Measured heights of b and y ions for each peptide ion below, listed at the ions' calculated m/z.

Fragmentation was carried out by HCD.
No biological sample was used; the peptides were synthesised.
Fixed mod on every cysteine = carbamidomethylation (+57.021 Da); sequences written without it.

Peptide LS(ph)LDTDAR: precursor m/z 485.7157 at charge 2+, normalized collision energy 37
[
175.119/20 [y1],
246.156/100 [y2],
281.090/2 [b2],
361.183/5 [y3],
462.231/32 [y4],
577.258/28 [y5],
690.342/9 [y6],
857.340/1 [y7]
]

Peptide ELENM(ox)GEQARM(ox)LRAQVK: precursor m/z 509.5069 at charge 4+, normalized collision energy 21
[
243.134/6 [b2],
406.236/3 [y10³⁺],
468.258/60 [y12³⁺],
517.269/35 [y13³⁺],
555.284/100 [y14³⁺],
598.298/80 [y15³⁺],
635.993/4 [y16³⁺]
]

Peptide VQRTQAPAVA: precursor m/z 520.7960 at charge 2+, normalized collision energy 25
[
189.123/19 [y2],
228.134/4 [b2],
342.693/4 [b6²⁺],
357.213/24 [y4],
384.235/2 [b3],
391.219/13 [b7²⁺],
426.738/100 [b8²⁺],
428.250/4 [y5],
476.272/86 [b9²⁺],
613.342/6 [b5],
684.379/32 [b6],
813.458/3 [y8],
852.469/44 [b8],
951.537/2 [b9]
]